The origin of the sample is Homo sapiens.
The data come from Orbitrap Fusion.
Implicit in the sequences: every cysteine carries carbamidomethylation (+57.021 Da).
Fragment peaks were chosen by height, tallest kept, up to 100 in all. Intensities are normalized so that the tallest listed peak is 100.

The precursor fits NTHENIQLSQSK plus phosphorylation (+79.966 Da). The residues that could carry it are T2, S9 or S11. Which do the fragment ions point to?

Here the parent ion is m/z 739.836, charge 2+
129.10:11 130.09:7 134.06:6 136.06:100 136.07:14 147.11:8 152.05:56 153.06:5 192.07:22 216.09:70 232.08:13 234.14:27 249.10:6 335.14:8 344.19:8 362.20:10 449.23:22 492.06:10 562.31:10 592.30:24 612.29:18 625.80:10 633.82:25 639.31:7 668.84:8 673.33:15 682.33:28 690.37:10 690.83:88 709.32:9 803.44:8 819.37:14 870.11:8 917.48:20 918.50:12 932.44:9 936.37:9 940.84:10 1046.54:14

y4 at 449.23, y10^2+ at 592.30 and y9 at 1046.54: consistent with T2, not with S9. T2 accounts for y2 at 234.14, y4 at 449.23 and y10^2+ at 592.30, which S11 cannot do. Site: T2. Peptide: NT[+79.9663]HENIQLSQSK.

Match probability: 99%
Assignments:
690.83 precursor-98^2+
234.14 y2
633.82 y11-98^2+
592.30 y10^2+
449.23 y4
1046.54 y9
819.37 b7-98
129.10 y1-18
562.31 y5
690.37 y6
362.20 y3
932.44 b8-98
335.14 b3-98
147.11 y1
344.19 y3-18
130.09 y1-17